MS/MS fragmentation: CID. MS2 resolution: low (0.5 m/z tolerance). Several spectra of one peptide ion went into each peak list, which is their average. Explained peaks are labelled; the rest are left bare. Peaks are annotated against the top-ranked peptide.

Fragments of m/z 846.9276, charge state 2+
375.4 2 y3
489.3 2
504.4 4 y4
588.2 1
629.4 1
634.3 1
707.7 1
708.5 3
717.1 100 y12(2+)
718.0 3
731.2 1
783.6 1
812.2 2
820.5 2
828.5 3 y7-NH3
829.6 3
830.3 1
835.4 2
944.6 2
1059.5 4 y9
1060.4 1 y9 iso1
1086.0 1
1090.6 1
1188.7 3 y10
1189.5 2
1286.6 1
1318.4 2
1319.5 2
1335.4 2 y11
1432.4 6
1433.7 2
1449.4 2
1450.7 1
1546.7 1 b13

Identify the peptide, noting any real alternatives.
FLPFEDVNQVEIDK (99%)

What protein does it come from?
Hydroxamate-type ferrichrome siderophore peptide synthetase (sib1, Q9P7T1), residues 1861 to 1874.

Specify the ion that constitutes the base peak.
For m/z 717.1, the assignment is y12(2+): the last 12 residues (PFEDVNQVEIDK), charge 2+.

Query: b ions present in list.
b13.